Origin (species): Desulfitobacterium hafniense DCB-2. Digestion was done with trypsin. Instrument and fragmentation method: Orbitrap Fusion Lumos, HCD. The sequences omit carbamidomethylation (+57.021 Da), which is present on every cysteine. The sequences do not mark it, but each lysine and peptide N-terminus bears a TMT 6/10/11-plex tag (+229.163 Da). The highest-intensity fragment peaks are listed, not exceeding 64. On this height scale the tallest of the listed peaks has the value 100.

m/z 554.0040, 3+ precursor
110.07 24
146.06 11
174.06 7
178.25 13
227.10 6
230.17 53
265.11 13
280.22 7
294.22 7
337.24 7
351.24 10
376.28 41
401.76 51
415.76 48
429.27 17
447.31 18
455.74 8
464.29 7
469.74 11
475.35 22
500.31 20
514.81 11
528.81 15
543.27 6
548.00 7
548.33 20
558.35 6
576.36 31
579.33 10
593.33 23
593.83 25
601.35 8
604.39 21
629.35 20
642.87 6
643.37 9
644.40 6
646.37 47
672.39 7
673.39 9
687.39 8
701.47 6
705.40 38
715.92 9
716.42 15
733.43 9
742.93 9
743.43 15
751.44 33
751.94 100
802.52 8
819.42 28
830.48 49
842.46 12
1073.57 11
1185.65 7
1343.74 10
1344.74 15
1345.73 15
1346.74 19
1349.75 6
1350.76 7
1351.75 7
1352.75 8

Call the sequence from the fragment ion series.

The neutral mass calculated from the precursor m/z 554.0040 and charge 3+ is 1658.990 Da.

y series (read from the C-terminus; start 19.018, water plus a proton):
y1 376.28: +357.26 = K(+229.16)
y2 475.35: +99.07 = V
y3 604.39: +129.04 = maybe E
y4 733.43: +129.04 = E
y5 830.48: +97.05 = P
y7 1073.57: +243.09 = a gap that may be D + Q, or E + N, or G + W (this step gives no order)
Last y -> MH+ (whole peptide): 586.43 = K(+229.16) with the terminal +229.16

b-ion ladder, read starting at the N-terminus, from a single proton (1.007):
b2 701.47: +700.46 = a gap that may be K(+229.16) + N, after taking off the terminal +229.16 (this step gives no order)
b 1185.65: +484.18 = an open gap
Final b -> MH+ less water: 456.34 = a gap that may be K(+229.16) + V (this step gives no order)

b 701.47 plus y 1073.57 differs from the neutral mass plus two protons by 114.04 = N
b 701.47 plus y 830.48 differs from the neutral mass plus two protons by 129.05 = E

From these steps alone: KNEPE{129.04}VK.

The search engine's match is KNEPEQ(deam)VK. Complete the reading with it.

Q(deam) weighs 129.043, for the gap of 129.04.
Its calculated mass is 1658.981 Da, and the precursor gives 1658.990.

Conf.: 0.99
Fragment matches: intact tag = 230.17; b1++ = 294.22; b2++ = 351.24; y1+ = 376.28; b3++ = 415.76; b4++ = 464.29; y2+ = 475.35; b5++ = 528.81; parent-H2O+++ = 548.00; parent-NH3+++ = 548.33; b6++ = 593.33; b6++ M+1 = 593.83; y3+ = 604.39; b7++ = 642.87; b7++ M+1 = 643.37; b2+ = 701.47; y4+ = 733.43; a3+ = 802.52; y5+ = 830.48; y7+ = 1073.57; b6+ = 1185.65